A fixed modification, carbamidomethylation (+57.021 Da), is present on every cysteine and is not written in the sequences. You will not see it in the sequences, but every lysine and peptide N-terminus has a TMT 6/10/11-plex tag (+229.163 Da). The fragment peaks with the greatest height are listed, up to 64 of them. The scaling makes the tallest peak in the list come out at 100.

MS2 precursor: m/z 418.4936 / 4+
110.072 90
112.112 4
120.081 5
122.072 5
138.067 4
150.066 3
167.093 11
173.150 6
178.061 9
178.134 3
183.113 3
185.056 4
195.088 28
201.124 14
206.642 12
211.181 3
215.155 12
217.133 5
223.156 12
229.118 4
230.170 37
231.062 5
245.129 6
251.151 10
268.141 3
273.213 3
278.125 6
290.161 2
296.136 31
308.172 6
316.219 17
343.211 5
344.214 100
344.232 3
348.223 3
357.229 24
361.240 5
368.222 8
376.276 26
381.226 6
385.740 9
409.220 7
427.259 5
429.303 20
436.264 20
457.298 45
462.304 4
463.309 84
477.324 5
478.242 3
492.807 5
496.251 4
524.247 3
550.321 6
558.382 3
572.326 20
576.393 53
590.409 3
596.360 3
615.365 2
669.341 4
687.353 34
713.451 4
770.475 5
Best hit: NIDDLTGHLSK
Estimated confidence: 0.99
PTMs: only the fixed ones
Molecular formula: C67[13C]8H125N17[15N]2O23
Backbone bonds with an ion: 10 of 10
From protein: Hemoglobin subunit alpha-B (LOC109201896, A0A669CMU2)
Species: Oreochromis niloticus
Residues the ladder does not order: none
Fragment assignments:
110.072 90 Imm-H
112.112 4 none
120.081 5 none
122.072 5 none
138.067 4 none
150.066 3 none
167.093 11 internal-GH-CO
173.150 6 none
178.061 9 none
178.134 3 none
183.113 3 internal-LS-H2O
185.056 4 none
195.088 28 internal-GH
201.124 14 internal-LS
206.642 12 none
211.181 3 none
215.155 12 none
217.133 5 none
223.156 12 y2-H2O^2
229.118 4 internal-ID
230.170 37 intact tag
231.062 5 internal-DD
245.129 6 none
251.151 10 internal-HL
268.141 3 none
273.213 3 none
278.125 6 internal-TGH-H2O
290.161 2 none
296.136 31 internal-TGH
308.172 6 internal-GHL
316.219 17 a1
343.211 5 none
344.214 100 b1
344.232 3 none
348.223 3 y4-H2O^2
357.229 24 y4^2
361.240 5 none
368.222 8 none
376.276 26 y1
381.226 6 none
385.740 9 y5^2
409.220 7 internal-LTGH
427.259 5 y6-H2O^2
429.303 20 a2
436.264 20 y6^2
457.298 45 b2
462.304 4 none
463.309 84 y2
477.324 5 none
478.242 3 none
492.807 5 y7^2
496.251 4 none
524.247 3 none
550.321 6 y8^2
558.382 3 y3-H2O
572.326 20 b3
576.393 53 y3
590.409 3 none
596.360 3 none
615.365 2 none
669.341 4 b4-H2O
687.353 34 b4
713.451 4 y4
770.475 5 y5

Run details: Organism(s): Oreochromis niloticus niloticus. Experimental condition: fraction: 5. Proteolytic enzyme: trypsin. Fragment spectra were generated by HCD and measured on Q Exactive.